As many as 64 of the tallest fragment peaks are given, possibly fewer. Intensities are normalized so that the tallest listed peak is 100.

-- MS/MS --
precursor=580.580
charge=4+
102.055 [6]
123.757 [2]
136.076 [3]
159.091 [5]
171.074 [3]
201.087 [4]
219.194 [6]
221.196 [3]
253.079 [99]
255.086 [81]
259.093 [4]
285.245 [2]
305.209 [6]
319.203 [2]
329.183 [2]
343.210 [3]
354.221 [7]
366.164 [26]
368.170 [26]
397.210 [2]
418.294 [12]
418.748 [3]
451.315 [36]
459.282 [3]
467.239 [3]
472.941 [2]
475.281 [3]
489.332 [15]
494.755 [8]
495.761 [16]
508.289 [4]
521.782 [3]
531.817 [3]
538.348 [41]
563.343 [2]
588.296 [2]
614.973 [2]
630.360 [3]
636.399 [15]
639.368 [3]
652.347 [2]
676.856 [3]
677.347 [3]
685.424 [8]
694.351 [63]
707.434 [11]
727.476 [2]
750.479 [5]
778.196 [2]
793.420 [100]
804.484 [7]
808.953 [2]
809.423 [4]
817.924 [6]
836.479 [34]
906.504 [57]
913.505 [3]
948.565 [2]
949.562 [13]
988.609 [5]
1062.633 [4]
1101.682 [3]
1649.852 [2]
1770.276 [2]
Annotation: y2 at 538.348; y1 at 451.315; b5 at 836.479; b2 at 489.332; b3 at 636.399; b6 at 949.562; b1 at 418.294; b4 at 707.434; y3 at 685.424; intact tag at 305.209; E immonium at 102.055; b7 at 1062.633; y5 at 913.505; y9-18^2 at 676.856; y3^2 at 343.210; y6^2 at 521.782; y9-17^2 at 677.347; int. LNT at 329.183
Best match: [iTRAQ8plex]-LAFAEILNTENNFSK[iTRAQ8plex], confident
Mods: an iTRAQ 8-plex tag on the N-terminus and an iTRAQ 8-plex tag on K15 | Chemical formula: C91[13C]14H167N25[15N]2O31 | Theoretical neutral mass: 2318.2732 Da | Protein's organism: Phaeodactylum tricornutum | Order not shown by the fragments: N8-T9

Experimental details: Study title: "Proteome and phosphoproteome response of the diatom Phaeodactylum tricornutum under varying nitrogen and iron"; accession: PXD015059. This one is from Phaeodactylum tricornutum. The sample: material: cells. Proteins were digested with trypsin. Source instrument: LTQ Orbitrap Velos.